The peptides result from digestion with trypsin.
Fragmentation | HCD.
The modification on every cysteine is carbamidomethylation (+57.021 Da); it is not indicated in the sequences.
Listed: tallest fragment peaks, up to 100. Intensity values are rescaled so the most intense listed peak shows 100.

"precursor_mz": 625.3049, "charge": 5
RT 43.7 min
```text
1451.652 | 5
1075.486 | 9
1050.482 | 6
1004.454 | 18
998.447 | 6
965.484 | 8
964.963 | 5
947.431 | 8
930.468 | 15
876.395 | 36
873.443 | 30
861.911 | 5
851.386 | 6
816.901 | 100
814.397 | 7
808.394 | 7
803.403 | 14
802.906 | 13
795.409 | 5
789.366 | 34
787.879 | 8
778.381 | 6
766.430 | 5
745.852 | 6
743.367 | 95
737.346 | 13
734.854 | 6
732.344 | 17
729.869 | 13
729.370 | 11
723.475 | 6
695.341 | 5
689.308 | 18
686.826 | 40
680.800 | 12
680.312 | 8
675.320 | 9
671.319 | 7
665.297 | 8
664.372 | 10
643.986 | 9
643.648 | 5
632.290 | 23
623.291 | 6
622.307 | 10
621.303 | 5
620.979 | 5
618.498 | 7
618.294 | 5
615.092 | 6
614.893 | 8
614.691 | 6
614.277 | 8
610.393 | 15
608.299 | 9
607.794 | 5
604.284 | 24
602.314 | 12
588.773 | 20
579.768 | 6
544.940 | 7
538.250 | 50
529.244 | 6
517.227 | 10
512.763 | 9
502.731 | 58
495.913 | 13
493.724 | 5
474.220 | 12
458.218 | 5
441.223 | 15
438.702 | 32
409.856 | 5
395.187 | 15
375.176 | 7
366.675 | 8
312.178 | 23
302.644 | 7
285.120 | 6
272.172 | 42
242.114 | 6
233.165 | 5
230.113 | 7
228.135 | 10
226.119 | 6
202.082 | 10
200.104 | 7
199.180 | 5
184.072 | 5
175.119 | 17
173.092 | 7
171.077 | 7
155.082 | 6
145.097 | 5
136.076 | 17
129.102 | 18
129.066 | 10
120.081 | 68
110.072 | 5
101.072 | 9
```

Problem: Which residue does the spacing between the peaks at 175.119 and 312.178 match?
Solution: gap=137.059; residue=histidine (H); residue mass=137.059

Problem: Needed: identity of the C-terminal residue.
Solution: R, arginine.

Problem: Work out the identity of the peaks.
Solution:
  101.072 imm. Q
  110.072 imm. H
  120.081 imm. F
  129.066 AG internal
  136.076 imm. Y
  145.097 TA-CO internal
  155.082 TA-H2O internal
  173.092 TA internal
  175.119 y1
  184.072 NS-H2O internal
  200.104 AGA internal
  202.082 NS internal
  226.119 b2-H2O
  228.135 LN internal
  230.113 TAG internal
  302.644 y4++
  312.178 y2
  366.675 y6++
  395.187 y7++
  438.702 y8++
  441.223 y3
  458.218 b11+++
  474.220 y9++
  493.724 y10-H2O++
  495.913 b12+++
  502.731 y10++
  529.244 y11-H2O++
  538.250 y11++
  544.940 b13+++
  579.768 y12-H2O++
  588.773 y12++
  604.284 y4
  622.307 b10++
  632.290 y13++
  675.320 y5
  680.312 y14-H2O++
  680.800 y14-NH3++
  686.826 b11++
  689.308 y14++
  732.344 y6
  734.854 b12-NH3++
  737.346 y15-NH3++
  743.367 b12++
  745.852 y15++
  789.366 y7
  808.394 b13-NH3++
  816.901 b13++
  873.443 b14++
  876.395 y8
  930.468 b15++
  947.431 y9
  1004.454 y10
  1075.486 y11

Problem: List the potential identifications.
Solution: DKANMQHRYVELFLNSTAGASGGAYEHR [very high, 98%]